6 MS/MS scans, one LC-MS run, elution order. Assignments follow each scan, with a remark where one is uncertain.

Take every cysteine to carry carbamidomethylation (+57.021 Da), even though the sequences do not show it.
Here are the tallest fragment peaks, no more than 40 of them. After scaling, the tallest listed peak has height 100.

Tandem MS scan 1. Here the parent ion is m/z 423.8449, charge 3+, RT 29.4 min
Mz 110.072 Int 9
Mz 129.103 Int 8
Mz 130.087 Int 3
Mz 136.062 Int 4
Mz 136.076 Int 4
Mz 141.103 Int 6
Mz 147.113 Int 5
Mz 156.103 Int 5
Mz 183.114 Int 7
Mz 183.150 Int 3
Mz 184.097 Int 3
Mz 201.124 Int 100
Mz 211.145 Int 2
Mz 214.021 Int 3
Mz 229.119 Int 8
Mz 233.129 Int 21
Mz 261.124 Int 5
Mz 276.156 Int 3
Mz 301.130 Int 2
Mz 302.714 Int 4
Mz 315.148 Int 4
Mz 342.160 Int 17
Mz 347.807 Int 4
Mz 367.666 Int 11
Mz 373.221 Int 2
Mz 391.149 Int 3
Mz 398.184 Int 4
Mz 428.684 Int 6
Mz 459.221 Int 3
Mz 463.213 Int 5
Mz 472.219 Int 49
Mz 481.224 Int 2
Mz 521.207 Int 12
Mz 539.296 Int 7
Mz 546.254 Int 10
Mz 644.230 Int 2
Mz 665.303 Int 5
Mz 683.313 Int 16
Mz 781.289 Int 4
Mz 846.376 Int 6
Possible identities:
1. DLPYHSNS(ph)EK	65%
2. DLPYHS(ph)NSEK	35%
Assigned peaks for the first candidate:
Mz 110.072 Int 9 "imm(H)"
Mz 129.103 Int 8 "y1-H2O"
Mz 130.087 Int 3 "y1-NH3"
Mz 136.062 Int 4 "?"
Mz 136.076 Int 4 "imm(Y)"
Mz 141.103 Int 6 "?"
Mz 147.113 Int 5 "y1"
Mz 156.103 Int 5 "?"
Mz 183.114 Int 7 "?"
Mz 183.150 Int 3 "internal-LP-CO"
Mz 184.097 Int 3 "?"
Mz 201.124 Int 100 "a2"
Mz 211.145 Int 2 "internal-LP"
Mz 214.021 Int 3 "?"
Mz 229.119 Int 8 "b2"
Mz 233.129 Int 21 "internal-PY-CO"
Mz 261.124 Int 5 "internal-PY"
Mz 276.156 Int 3 "y2"
Mz 301.130 Int 2 "internal-YH"
Mz 302.714 Int 4 "?"
Mz 315.148 Int 4 "?"
Mz 342.160 Int 17 "y6-H3PO4²⁺"
Mz 347.807 Int 4 "y8³⁺"
Mz 367.666 Int 11 "?"
Mz 373.221 Int 2 "?"
Mz 391.149 Int 3 "y6²⁺"
Mz 398.184 Int 4 "internal-PYH"
Mz 428.684 Int 6 "?"
Mz 459.221 Int 3 "y4-H3PO4"
Mz 463.213 Int 5 "?"
Mz 472.219 Int 49 "y8-H3PO4²⁺"
Mz 481.224 Int 2 "?"
Mz 521.207 Int 12 "y8²⁺"
Mz 539.296 Int 7 "?"
Mz 546.254 Int 10 "y5-H3PO4"
Mz 644.230 Int 2 "y5"
Mz 665.303 Int 5 "?"
Mz 683.313 Int 16 "y6-H3PO4"
Mz 781.289 Int 4 "y6"
Mz 846.376 Int 6 "y7-H3PO4"

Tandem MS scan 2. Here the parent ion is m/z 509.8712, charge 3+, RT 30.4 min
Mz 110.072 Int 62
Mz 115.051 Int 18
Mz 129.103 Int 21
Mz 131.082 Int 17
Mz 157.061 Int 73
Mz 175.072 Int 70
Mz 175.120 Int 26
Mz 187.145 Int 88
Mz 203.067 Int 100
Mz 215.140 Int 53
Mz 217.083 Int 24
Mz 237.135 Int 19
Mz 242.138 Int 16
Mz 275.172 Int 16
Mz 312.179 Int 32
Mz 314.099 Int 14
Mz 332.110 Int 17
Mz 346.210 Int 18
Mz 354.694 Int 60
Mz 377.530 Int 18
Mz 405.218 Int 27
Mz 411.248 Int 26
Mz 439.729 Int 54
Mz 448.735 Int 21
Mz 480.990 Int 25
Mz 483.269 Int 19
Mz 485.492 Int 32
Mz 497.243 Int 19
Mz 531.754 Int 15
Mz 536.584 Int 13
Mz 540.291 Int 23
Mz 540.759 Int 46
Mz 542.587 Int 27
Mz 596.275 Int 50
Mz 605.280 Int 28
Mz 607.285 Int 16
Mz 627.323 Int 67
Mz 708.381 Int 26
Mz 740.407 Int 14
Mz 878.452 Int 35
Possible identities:
1. SDESDSS(ph)LSEVHR	85%
2. SDESDS(ph)SLSEVHR	15%
Molecular formula: C56H91N18O30P
Theoretical neutral mass: 1526.5886 Da
Assigned peaks for the first candidate:
Mz 110.072 Int 62 "imm(H)"
Mz 115.051 Int 18 "?"
Mz 129.103 Int 21 "?"
Mz 131.082 Int 17 "?"
Mz 157.061 Int 73 "?"
Mz 175.072 Int 70 "a2"
Mz 175.120 Int 26 "y1"
Mz 187.145 Int 88 "?"
Mz 203.067 Int 100 "b2"
Mz 215.140 Int 53 "?"
Mz 217.083 Int 24 "?"
Mz 237.135 Int 19 "?"
Mz 242.138 Int 16 "?"
Mz 275.172 Int 16 "?"
Mz 312.179 Int 32 "y2"
Mz 314.099 Int 14 "b3-H2O"
Mz 332.110 Int 17 "b3"
Mz 346.210 Int 18 "?"
Mz 354.694 Int 60 "?"
Mz 377.530 Int 18 "?"
Mz 405.218 Int 27 "y7-H3PO4²⁺"
Mz 411.248 Int 26 "y3"
Mz 439.729 Int 54 "?"
Mz 448.735 Int 21 "y8-H3PO4²⁺"
Mz 480.990 Int 25 "?"
Mz 483.269 Int 19 "?"
Mz 485.492 Int 32 "?"
Mz 497.243 Int 19 "?"
Mz 531.754 Int 15 "?"
Mz 536.584 Int 13 "?"
Mz 540.291 Int 23 "y4"
Mz 540.759 Int 46 "?"
Mz 542.587 Int 27 "?"
Mz 596.275 Int 50 "?"
Mz 605.280 Int 28 "?"
Mz 607.285 Int 16 "?"
Mz 627.323 Int 67 "y5"
Mz 708.381 Int 26 "?"
Mz 740.407 Int 14 "y6"
Mz 878.452 Int 35 "?"

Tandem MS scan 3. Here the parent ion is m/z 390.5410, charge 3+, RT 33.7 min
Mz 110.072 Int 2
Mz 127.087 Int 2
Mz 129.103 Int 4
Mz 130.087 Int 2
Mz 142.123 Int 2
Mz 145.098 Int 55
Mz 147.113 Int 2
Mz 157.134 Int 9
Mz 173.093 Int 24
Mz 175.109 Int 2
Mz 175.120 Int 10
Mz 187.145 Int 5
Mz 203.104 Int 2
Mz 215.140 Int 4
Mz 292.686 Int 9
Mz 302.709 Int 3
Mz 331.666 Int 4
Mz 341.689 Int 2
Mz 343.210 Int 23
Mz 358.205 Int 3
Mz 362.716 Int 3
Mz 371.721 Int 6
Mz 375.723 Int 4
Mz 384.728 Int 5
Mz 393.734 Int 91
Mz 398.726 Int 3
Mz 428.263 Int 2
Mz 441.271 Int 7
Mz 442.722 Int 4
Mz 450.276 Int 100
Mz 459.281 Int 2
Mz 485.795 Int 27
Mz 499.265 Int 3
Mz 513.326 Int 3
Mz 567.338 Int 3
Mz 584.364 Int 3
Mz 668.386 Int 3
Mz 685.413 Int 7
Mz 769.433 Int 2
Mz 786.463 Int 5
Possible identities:
1. TAITTAS(ph)IRR	98%
Molecular formula: C45H85N16O18P
Theoretical neutral mass: 1168.5965 Da
Assigned peaks:
Mz 110.072 Int 2 "?"
Mz 127.087 Int 2 "?"
Mz 129.103 Int 4 "?"
Mz 130.087 Int 2 "?"
Mz 142.123 Int 2 "?"
Mz 145.098 Int 55 "a2"
Mz 147.113 Int 2 "?"
Mz 157.134 Int 9 "?"
Mz 173.093 Int 24 "b2"
Mz 175.109 Int 2 "internal-TT-CO"
Mz 175.120 Int 10 "y1"
Mz 187.145 Int 5 "internal-IT-CO"
Mz 203.104 Int 2 "internal-TT"
Mz 215.140 Int 4 "internal-IT"
Mz 292.686 Int 9 "y5-H3PO4²⁺"
Mz 302.709 Int 3 "?"
Mz 331.666 Int 4 "?"
Mz 341.689 Int 2 "?"
Mz 343.210 Int 23 "y6-H3PO4²⁺"
Mz 358.205 Int 3 "?"
Mz 362.716 Int 3 "?"
Mz 371.721 Int 6 "?"
Mz 375.723 Int 4 "?"
Mz 384.728 Int 5 "?"
Mz 393.734 Int 91 "y7-H3PO4²⁺"
Mz 398.726 Int 3 "?"
Mz 428.263 Int 2 "?"
Mz 441.271 Int 7 "?"
Mz 442.722 Int 4 "y7²⁺"
Mz 450.276 Int 100 "y8-H3PO4²⁺"
Mz 459.281 Int 2 "?"
Mz 485.795 Int 27 "y9-H3PO4²⁺"
Mz 499.265 Int 3 "y8²⁺"
Mz 513.326 Int 3 "y4-H3PO4"
Mz 567.338 Int 3 "?"
Mz 584.364 Int 3 "y5-H3PO4"
Mz 668.386 Int 3 "?"
Mz 685.413 Int 7 "y6-H3PO4"
Mz 769.433 Int 2 "?"
Mz 786.463 Int 5 "y7-H3PO4"

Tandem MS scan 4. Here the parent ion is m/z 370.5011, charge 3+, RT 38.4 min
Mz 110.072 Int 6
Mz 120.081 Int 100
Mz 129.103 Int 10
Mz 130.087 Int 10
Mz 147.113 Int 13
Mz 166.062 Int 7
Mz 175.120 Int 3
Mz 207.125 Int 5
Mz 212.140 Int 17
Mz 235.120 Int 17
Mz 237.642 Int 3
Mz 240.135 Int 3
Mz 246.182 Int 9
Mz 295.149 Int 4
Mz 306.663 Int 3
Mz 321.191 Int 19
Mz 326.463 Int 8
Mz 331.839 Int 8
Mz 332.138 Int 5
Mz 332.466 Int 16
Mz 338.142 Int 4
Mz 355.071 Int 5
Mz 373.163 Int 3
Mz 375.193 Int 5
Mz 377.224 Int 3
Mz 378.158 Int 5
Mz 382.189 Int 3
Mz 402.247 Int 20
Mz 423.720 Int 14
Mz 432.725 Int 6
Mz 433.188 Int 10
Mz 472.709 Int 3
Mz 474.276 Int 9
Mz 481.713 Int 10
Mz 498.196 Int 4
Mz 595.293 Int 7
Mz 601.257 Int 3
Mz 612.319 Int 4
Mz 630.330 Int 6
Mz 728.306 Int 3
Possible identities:
1. FPHSS(ph)PMVK	85%
2. FPHS(ph)SPMVK	15%
Molecular formula: C47H73N12O15PS
Theoretical neutral mass: 1108.4777 Da
Assigned peaks for the first candidate:
Mz 110.072 Int 6 "imm(H)"
Mz 120.081 Int 100 "imm(F)"
Mz 129.103 Int 10 "y1-H2O"
Mz 130.087 Int 10 "y1-NH3"
Mz 147.113 Int 13 "y1"
Mz 166.062 Int 7 "?"
Mz 175.120 Int 3 "?"
Mz 207.125 Int 5 "internal-PH-CO"
Mz 212.140 Int 17 "?"
Mz 235.120 Int 17 "internal-PH"
Mz 237.642 Int 3 "y4²⁺"
Mz 240.135 Int 3 "?"
Mz 246.182 Int 9 "y2"
Mz 295.149 Int 4 "?"
Mz 306.663 Int 3 "?"
Mz 321.191 Int 19 "?"
Mz 326.463 Int 8 "?"
Mz 331.839 Int 8 "?"
Mz 332.138 Int 5 "?"
Mz 332.466 Int 16 "?"
Mz 338.142 Int 4 "?"
Mz 355.071 Int 5 "?"
Mz 373.163 Int 3 "?"
Mz 375.193 Int 5 "?"
Mz 377.224 Int 3 "y3"
Mz 378.158 Int 5 "?"
Mz 382.189 Int 3 "b3"
Mz 402.247 Int 20 "?"
Mz 423.720 Int 14 "?"
Mz 432.725 Int 6 "y8-H3PO4²⁺"
Mz 433.188 Int 10 "y7²⁺"
Mz 472.709 Int 3 "y8-H2O²⁺"
Mz 474.276 Int 9 "y4"
Mz 481.713 Int 10 "y8²⁺"
Mz 498.196 Int 4 "?"
Mz 595.293 Int 7 "?"
Mz 601.257 Int 3 "?"
Mz 612.319 Int 4 "?"
Mz 630.330 Int 6 "y6-H3PO4"
Mz 728.306 Int 3 "y6"

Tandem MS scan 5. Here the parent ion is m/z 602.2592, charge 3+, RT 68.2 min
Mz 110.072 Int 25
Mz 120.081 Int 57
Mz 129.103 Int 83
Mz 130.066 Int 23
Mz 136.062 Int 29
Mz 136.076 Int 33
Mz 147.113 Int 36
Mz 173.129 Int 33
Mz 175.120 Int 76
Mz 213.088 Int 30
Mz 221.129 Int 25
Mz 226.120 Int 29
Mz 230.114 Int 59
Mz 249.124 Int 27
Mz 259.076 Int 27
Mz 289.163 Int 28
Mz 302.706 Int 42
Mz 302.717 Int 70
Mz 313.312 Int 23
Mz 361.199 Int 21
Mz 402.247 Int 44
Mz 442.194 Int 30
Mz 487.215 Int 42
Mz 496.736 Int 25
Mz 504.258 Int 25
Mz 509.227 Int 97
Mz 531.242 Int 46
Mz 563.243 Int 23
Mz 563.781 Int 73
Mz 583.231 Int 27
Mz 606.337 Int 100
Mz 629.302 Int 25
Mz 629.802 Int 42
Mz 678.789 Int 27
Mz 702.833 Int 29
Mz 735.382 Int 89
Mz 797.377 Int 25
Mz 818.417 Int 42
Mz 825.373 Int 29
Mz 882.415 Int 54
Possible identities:
1. TQET(ph)PSAQM(ox)EGFLNR	85%
2. TQETPS(ph)AQM(ox)EGFLNR	10%
Molecular formula: C71H114N21O30PS
Theoretical neutral mass: 1803.7499 Da
Assigned peaks for the first candidate:
Mz 110.072 Int 25 "?"
Mz 120.081 Int 57 "imm(F)"
Mz 129.103 Int 83 "?"
Mz 130.066 Int 23 "?"
Mz 136.062 Int 29 "?"
Mz 136.076 Int 33 "?"
Mz 147.113 Int 36 "?"
Mz 173.129 Int 33 "?"
Mz 175.120 Int 76 "y1"
Mz 213.088 Int 30 "b2-NH3"
Mz 221.129 Int 25 "?"
Mz 226.120 Int 29 "?"
Mz 230.114 Int 59 "b2"
Mz 249.124 Int 27 "?"
Mz 259.076 Int 27 "?"
Mz 289.163 Int 28 "y2"
Mz 302.706 Int 42 "?"
Mz 302.717 Int 70 "?"
Mz 313.312 Int 23 "?"
Mz 361.199 Int 21 "?"
Mz 402.247 Int 44 "y3"
Mz 442.194 Int 30 "b4-H3PO4"
Mz 487.215 Int 42 "?"
Mz 496.736 Int 25 "y8-H2O²⁺"
Mz 504.258 Int 25 "?"
Mz 509.227 Int 97 "?"
Mz 531.242 Int 46 "?"
Mz 563.243 Int 23 "?"
Mz 563.781 Int 73 "?"
Mz 583.231 Int 27 "?"
Mz 606.337 Int 100 "y5"
Mz 629.302 Int 25 "?"
Mz 629.802 Int 42 "?"
Mz 678.789 Int 27 "?"
Mz 702.833 Int 29 "?"
Mz 735.382 Int 89 "y6"
Mz 797.377 Int 25 "?"
Mz 818.417 Int 42 "y7-CH4SO"
Mz 825.373 Int 29 "b8-H3PO4"
Mz 882.415 Int 54 "y7"

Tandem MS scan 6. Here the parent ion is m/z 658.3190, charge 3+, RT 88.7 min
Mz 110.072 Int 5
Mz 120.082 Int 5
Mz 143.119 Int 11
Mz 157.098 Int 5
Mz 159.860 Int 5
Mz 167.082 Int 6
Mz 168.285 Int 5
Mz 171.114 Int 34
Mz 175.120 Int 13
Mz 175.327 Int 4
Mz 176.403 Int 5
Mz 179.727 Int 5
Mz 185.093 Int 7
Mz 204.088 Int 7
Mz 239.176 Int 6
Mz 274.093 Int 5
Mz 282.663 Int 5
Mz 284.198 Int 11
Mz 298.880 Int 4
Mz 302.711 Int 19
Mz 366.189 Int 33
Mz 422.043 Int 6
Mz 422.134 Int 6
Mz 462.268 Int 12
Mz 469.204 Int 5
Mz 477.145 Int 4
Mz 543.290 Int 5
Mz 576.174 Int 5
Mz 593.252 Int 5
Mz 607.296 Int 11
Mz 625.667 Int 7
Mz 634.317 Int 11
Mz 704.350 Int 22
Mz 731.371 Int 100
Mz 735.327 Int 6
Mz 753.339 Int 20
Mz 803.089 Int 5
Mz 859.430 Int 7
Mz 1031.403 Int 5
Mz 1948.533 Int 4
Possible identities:
1. VALPSPPS(ph)PSTQPGDSSLR	80%
2. VALPSPPSPS(ph)TQPGDSSLR	15%
Assigned peaks for the first candidate:
Mz 110.072 Int 5 "?"
Mz 120.082 Int 5 "?"
Mz 143.119 Int 11 "a2"
Mz 157.098 Int 5 "internal-PS-CO"
Mz 159.860 Int 5 "?"
Mz 167.082 Int 6 "internal-PS-H2O"
Mz 168.285 Int 5 "?"
Mz 171.114 Int 34 "b2"
Mz 175.120 Int 13 "y1"
Mz 175.327 Int 4 "?"
Mz 176.403 Int 5 "?"
Mz 179.727 Int 5 "?"
Mz 185.093 Int 7 "internal-PS"
Mz 204.088 Int 7 "?"
Mz 239.176 Int 6 "?"
Mz 274.093 Int 5 "?"
Mz 282.663 Int 5 "?"
Mz 284.198 Int 11 "b3"
Mz 298.880 Int 4 "?"
Mz 302.711 Int 19 "?"
Mz 366.189 Int 33 "y7²⁺"
Mz 422.043 Int 6 "?"
Mz 422.134 Int 6 "?"
Mz 462.268 Int 12 "y4"
Mz 469.204 Int 5 "?"
Mz 477.145 Int 4 "?"
Mz 543.290 Int 5 "?"
Mz 576.174 Int 5 "?"
Mz 593.252 Int 5 "?"
Mz 607.296 Int 11 "y12-H3PO4²⁺"
Mz 625.667 Int 7 "prec-H3PO4³⁺"
Mz 634.317 Int 11 "y6"
Mz 704.350 Int 22 "y14-H3PO4²⁺"
Mz 731.371 Int 100 "y7"
Mz 735.327 Int 6 "?"
Mz 753.339 Int 20 "y14²⁺"
Mz 803.089 Int 5 "?"
Mz 859.430 Int 7 "y8"
Mz 1031.403 Int 5 "?"
Mz 1948.533 Int 4 "?"

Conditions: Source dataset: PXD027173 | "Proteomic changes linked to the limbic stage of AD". Sample species: Homo sapiens. The sample: material: brain tissue, perirhinal cortex; clinical group: Alzheimer's disease (Braak stage III-IV); extract: Fe(III)-IMAC phosphopeptide enrichment. For digestion, trypsin was used. Fragmentation by HCD; spectra measured on Q Exactive HF.